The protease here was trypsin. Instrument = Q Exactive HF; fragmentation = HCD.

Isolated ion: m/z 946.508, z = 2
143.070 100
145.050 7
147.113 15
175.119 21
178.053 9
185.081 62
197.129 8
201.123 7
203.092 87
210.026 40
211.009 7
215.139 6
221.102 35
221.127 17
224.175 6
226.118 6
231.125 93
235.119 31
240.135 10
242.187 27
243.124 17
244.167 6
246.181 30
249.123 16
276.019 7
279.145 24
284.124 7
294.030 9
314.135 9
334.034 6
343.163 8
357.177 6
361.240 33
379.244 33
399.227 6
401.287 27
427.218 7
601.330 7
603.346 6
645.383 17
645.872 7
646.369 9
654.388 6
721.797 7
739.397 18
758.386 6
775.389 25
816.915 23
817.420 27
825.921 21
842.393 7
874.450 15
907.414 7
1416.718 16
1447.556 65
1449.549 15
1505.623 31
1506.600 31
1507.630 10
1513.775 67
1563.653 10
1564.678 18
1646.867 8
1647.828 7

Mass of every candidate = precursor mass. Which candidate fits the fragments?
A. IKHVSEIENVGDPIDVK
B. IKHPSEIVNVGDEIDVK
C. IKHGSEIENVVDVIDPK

Final answer: B, IKHPSEIVNVGDEIDVK. Matched ions (b and y): 7 for A, 9 for B and 6 for C.

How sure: very high, 99%
Fragment assignments: 147.113 [y1] | 224.175 [b2-H2O] | 242.187 [b2] | 246.181 [y2] | 314.135 [int(PSE)] | 361.240 [b3-H2O] | 379.244 [b3] | 427.218 [int(PSEI)] | 775.389 [y7] | 816.915 [y15-H2O++] | 817.420 [y15-H2O++ iso1] | 825.921 [y15++] | 874.450 [y8] | 1416.718 [y13] | 1513.775 [y14]